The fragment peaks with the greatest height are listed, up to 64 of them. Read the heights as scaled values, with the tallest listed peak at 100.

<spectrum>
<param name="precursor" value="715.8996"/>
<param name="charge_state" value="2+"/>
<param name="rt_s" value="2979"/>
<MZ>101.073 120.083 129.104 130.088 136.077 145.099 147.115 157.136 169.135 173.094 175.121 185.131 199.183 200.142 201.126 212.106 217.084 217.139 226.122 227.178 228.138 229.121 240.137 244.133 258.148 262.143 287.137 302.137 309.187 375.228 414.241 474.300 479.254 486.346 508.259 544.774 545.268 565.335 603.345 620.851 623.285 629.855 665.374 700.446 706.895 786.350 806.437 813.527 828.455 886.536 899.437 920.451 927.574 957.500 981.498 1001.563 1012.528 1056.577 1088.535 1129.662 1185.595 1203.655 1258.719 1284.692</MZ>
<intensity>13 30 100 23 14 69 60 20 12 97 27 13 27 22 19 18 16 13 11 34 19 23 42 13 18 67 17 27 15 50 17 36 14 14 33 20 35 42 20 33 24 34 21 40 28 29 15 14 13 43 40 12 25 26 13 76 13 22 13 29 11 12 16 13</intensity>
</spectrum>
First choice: TAEKDGLLEVLDK
Confidence in the match: firm, 99%
Mods: none; Elemental formula: C62H107N15O23; Mass error: +12.7 ppm; Explained intensity: 66%; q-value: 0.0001; Order not shown by the fragments: G6-L8
Ion assignments:
| m/z | ion |
|---|---|
| 129.10 | y1-H2O |
| 130.09 | y1-NH3 |
| 145.10 | a2 |
| 147.12 | y1 |
| 173.09 | b2 |
| 199.18 | int. LL-CO |
| 201.13 | int. EV-CO |
| 227.18 | int. LL |
| 229.12 | int. EV |
| 240.14 | int. EK-H2O |
| 244.13 | y2-H2O |
| 258.15 | int. EK |
| 262.14 | y2 |
| 302.14 | b3 |
| 375.23 | y3 |
| 414.24 | int. KDGL |
| 474.30 | y4 |
| 479.25 | b9(2+) |
| 545.27 | b5 |
| 565.34 | y10(2+) |
| 603.35 | y5 |
| 620.85 | y11-H2O(2+) |
| 629.86 | y11(2+) |
| 665.37 | y12(2+) |
| 706.90 | precursor-H2O(2+) |
| 828.46 | b8 |
| 886.54 | y8 |
| 957.50 | b9 |
| 1001.56 | y9 |
| 1056.58 | b10 |
| 1129.66 | y10 |
| 1284.69 | b12 |

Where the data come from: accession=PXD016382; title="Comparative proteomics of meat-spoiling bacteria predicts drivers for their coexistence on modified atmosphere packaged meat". Sample conditions: material: bacterial cells; medium: meat simulation medium; time: exponential growth phase. Protease: trypsin. Acquisition: HCD on Q Exactive HF-X.